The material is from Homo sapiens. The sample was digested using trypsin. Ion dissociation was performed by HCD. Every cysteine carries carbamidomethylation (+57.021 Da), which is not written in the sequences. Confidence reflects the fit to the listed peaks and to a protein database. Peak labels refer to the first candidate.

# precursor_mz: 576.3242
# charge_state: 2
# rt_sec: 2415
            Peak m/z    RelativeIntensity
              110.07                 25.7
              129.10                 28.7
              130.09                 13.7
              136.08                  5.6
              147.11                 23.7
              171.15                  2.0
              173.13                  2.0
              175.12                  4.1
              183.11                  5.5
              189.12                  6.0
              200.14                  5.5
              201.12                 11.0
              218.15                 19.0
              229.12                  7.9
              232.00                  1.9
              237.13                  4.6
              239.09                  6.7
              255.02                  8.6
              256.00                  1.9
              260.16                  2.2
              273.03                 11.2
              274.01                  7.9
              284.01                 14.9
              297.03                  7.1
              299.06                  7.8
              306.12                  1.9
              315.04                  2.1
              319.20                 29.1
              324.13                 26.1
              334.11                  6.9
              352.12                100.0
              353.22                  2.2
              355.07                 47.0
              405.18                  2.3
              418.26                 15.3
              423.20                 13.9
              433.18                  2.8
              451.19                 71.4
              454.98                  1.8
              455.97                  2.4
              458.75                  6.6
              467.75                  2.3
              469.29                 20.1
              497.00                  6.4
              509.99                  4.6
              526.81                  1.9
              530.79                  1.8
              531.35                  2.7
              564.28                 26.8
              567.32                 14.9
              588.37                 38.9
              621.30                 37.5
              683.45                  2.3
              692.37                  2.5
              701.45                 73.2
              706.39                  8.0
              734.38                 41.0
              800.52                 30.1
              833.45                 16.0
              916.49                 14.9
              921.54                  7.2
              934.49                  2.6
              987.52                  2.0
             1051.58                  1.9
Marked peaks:
m/z 147.11: y1
m/z 218.15: y2
m/z 319.20: y3
m/z 418.26: y4
m/z 531.35: y5
m/z 588.37: y6
m/z 701.45: y7
m/z 800.52: y8
m/z 469.29: y9²⁺
m/z 526.81: y10²⁺
m/z 352.12: b3
m/z 451.19: b4
m/z 564.28: b5
m/z 621.30: b6
m/z 734.38: b7
m/z 833.45: b8
m/z 934.49: b9
m/z 467.75: b9²⁺
m/z 129.10: y1-H2O
m/z 130.09: y1-NH3
m/z 200.14: y2-H2O
m/z 201.12: y2-NH3
m/z 683.45: y7-H2O
m/z 334.11: b3-H2O
m/z 433.18: b4-H2O
m/z 916.49: b9-H2O
m/z 458.75: b9-H2O²⁺
m/z 987.52: b10-H2O
m/z 324.13: a3
m/z 423.20: a4
m/z 706.39: a7
m/z 567.32: p-H2O²⁺
m/z 237.13: internal-HV
m/z 110.07: immonium H
Suggested sequence: [+42.0106]-GDHVIGIVTAK (confidence 99%)
Modifications: acetylation on the N-terminus
Chemical formula: C51H86N14O16
Precursor error: -0.7 ppm
Matched intensity: 80%
Cleavages seen: 10 of 10
Protein's organism: Homo sapiens
Order not fixed by the main ion series: none